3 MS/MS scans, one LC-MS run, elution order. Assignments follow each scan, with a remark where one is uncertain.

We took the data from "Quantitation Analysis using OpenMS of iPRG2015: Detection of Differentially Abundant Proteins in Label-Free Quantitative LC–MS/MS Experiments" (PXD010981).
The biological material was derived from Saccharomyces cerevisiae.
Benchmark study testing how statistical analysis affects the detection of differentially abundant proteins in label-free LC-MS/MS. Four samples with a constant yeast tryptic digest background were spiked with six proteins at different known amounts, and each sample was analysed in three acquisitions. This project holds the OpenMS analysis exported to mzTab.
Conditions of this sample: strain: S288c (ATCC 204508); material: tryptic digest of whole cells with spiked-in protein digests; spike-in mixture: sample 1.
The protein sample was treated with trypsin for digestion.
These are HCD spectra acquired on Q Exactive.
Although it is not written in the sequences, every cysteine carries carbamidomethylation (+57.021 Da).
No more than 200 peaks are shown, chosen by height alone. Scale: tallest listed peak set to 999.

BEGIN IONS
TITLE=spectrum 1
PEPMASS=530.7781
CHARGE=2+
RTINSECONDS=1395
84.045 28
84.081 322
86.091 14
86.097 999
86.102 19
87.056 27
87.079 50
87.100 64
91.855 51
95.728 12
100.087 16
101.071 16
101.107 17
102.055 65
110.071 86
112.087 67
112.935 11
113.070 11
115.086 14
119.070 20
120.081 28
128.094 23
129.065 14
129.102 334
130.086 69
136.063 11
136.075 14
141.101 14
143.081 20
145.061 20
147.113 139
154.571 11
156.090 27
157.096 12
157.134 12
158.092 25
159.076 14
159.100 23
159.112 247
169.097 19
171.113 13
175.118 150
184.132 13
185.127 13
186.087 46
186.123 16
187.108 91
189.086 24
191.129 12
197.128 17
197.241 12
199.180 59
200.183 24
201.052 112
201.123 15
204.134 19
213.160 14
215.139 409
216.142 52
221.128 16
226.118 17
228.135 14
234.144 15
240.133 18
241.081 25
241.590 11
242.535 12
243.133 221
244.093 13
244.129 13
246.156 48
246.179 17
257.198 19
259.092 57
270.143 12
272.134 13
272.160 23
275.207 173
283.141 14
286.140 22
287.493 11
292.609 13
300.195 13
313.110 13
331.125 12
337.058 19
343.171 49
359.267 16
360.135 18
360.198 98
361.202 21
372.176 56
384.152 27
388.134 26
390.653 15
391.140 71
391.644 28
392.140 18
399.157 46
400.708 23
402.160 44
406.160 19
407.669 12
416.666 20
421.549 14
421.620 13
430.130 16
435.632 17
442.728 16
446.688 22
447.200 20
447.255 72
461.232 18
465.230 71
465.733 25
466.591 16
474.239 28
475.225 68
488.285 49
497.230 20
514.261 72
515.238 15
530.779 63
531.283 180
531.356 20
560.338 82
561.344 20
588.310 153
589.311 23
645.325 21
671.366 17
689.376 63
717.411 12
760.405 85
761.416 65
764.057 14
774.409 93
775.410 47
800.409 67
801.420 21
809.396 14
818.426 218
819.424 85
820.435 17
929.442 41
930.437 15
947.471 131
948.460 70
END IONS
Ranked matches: {"IEEGDELKK": "fair, 70%"}
Peak identities:
* 147.113 = y1 +K
* 275.207 = y2 +K
* 689.376 = y6
* 818.426 = y7 +E
* 947.471 = y8 +E
* 474.239 = y8²⁺
* 243.133 = b2 +IE
* 372.176 = b3 +E
* 129.102 = y1-H2O
* 130.086 = y1-NH3
* 257.198 = y2-H2O
* 671.366 = y6-H2O
* 800.409 = y7-H2O
* 400.708 = y7-H2O²⁺
* 465.230 = y8-H2O²⁺
* 215.139 = a2
* 530.779 = precursor²⁺
* 241.081 = int EE-H2O
* 259.092 = int EE
* 84.045 = imm. E-H2O
* 84.081 = imm. K-NH3
* 86.097 = imm. L/I
* 101.107 = imm. K
* 102.055 = imm. E
* 216.142 = a2 isotope
* 465.733 = y8-H2O²⁺ isotope
* 819.424 = y7 isotope

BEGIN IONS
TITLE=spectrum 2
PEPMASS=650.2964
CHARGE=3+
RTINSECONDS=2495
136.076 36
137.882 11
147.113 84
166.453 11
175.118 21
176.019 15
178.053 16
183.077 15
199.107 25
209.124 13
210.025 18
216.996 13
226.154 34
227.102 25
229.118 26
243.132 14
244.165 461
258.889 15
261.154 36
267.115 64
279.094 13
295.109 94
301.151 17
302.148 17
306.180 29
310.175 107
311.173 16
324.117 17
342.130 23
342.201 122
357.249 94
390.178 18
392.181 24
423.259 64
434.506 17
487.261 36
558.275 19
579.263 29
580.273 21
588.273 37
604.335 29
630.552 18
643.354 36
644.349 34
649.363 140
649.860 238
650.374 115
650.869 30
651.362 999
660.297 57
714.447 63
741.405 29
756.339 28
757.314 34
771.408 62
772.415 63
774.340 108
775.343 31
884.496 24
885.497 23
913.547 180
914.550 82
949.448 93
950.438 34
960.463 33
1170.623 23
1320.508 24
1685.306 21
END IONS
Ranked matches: {"KAMEEANPEDTEETLNK": "good, 90%"}
Modified residues: none; Calculated mass: 1947.8732 Da; Cleavages seen: 6 of 16; Protein match: 1,3-beta-glucan synthase component FKS1 (FKS1, P38631)
Peak identities:
* 147.113 = y1 +K
* 261.154 = y2 +N
* 604.335 = y5 +ETL
* 949.448 = y8 +DTE
* 588.273 = y10²⁺ +PE
* 660.297 = b6
* 774.340 = b7 +N
* 579.263 = y10-H2O²⁺
* 756.339 = b7-H2O
* 757.314 = b7-NH3
* 775.343 = b7 isotope

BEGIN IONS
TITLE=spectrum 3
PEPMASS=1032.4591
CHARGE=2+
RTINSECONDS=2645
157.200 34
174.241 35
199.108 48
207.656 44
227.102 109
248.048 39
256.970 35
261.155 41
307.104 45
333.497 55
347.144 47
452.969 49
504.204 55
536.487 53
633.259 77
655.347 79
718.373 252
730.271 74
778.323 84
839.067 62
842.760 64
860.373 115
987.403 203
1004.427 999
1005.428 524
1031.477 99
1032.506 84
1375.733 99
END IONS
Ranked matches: {"VTPEYNENIPENSNSDNK": "tentative, 60%"}
Peak identities:
* 261.155 = y2 +NK
* 778.323 = y7
* 1004.427 = y9 +PE
* 987.403 = y9-NH3
* 199.108 = int TP
* 227.102 = int PE
* 1005.428 = y9 isotope